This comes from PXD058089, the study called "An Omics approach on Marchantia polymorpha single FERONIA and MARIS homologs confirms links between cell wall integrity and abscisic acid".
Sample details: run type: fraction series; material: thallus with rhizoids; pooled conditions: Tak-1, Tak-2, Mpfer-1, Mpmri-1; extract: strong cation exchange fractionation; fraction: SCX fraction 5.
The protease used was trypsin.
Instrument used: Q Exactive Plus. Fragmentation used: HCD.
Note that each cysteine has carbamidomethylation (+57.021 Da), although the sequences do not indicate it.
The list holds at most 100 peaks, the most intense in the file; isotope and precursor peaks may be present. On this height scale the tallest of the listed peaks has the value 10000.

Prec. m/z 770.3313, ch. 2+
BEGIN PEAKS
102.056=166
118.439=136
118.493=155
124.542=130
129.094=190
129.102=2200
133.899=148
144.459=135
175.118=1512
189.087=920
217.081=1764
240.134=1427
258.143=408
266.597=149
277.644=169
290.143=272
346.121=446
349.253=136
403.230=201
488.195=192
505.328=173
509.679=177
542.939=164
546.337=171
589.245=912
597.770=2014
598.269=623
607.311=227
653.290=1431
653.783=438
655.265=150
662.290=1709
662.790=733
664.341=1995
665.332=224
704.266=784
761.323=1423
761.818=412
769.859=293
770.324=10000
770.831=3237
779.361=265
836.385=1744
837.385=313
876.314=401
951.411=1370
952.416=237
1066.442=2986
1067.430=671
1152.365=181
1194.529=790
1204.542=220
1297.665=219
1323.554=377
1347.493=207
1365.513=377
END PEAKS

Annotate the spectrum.
175.118 y1 +R, 290.143 y2 +D, 403.230 y3 +L, 607.311 y5 +GF, 664.341 y6 +G, 779.361 y7 +D, 836.385 y8 +G, 951.411 y9 +D, 1066.442 y10 +D, 1194.529 y11 +K, 597.770 y11 2+, 1323.554 y12 +E, 662.290 y12 2+, 217.081 b2 +SE, 346.121 b3 +E, 589.245 b5 +KD, 704.266 b6 +D, 876.314 b8 +GD, 1365.513 b13, 653.290 y12-H2O 2+, 653.783 y12-NH3 2+, 189.087 a2, 761.323 parent-H2O 2+, 770.324 parent 2+, 240.134 int(EK-H2O), 258.143 int(EK), 488.195 int(EKDD), 102.056 immonium E, 598.269 y11 2+ 13C, 662.790 y12 2+ 13C, 761.818 parent-H2O 2+ 13C, 770.831 parent 2+ 13C, 837.385 y8 13C, 952.416 y9 13C

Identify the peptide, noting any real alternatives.
SEEKDDGDGGFLDR [near certain]

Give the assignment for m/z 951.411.
m/z 951.411 is due to y9, that is, the last 9 residues (DGDGGFLDR), charge 1+.

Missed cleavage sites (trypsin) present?
Count: 1. Location: after K4.

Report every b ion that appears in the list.
b2, b3, b5, b6, b8 and b13.

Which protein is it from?
Water stress and hypersensitive response domain-containing protein (AXG93_4689s1100, A0A176WL85), residues 14 to 27; the same sequence is also encoded elsewhere (other genes: 1).